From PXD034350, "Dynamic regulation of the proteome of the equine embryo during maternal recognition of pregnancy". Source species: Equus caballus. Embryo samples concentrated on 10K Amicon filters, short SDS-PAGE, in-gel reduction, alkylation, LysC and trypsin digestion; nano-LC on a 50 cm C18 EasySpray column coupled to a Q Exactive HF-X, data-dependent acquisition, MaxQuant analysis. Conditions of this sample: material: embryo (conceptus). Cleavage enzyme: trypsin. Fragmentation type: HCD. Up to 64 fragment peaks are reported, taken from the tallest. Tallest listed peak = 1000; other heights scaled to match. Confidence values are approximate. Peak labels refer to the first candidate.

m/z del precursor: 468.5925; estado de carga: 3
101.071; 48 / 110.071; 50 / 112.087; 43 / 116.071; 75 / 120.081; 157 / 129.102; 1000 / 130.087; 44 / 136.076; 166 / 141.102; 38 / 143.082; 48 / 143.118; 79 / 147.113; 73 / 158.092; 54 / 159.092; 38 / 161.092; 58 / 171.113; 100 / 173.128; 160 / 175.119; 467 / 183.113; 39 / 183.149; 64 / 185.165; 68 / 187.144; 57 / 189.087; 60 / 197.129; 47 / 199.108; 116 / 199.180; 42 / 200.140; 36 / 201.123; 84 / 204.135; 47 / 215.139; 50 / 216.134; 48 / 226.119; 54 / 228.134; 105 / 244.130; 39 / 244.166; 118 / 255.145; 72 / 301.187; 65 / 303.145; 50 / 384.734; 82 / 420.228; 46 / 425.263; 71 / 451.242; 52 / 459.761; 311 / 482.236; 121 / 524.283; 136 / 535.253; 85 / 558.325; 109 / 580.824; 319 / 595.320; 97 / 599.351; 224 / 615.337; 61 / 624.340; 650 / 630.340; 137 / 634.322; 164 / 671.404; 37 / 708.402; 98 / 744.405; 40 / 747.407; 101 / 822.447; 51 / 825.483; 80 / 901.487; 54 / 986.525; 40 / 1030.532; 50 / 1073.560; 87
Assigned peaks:
175.119	y1+
599.351	y5+
459.761	y7++
524.283	y8++
580.824	y9++
624.340	y10++
244.130	b2+
158.092	y1-NH3+
901.487	y7-NH3+
1030.532	y8-NH3+
226.119	b2-H2O+
129.102	a1+
216.134	a2+
173.128	int(SL-CO)
183.113	int(SL-H2O)
197.129	int(PV)
201.123	int(SL)
112.087	imm. R-NH3
136.076	imm. Y
Best match: [Carbamidomethyl]-VSLEYRPVIDR 0.90
Modifications: carbamidomethylation on the N-terminus
Formula: C62H102N18O19
Monoisotopic mass: 1402.7569 Da
Precursor mass error: -0.8 ppm
Share of listed intensity explained: 54%
Cleavages seen: 6 of 10
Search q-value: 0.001
Neutral mass: 1402.756 Da
Residues whose order the peaks leave open: Y5-R6, P7-D10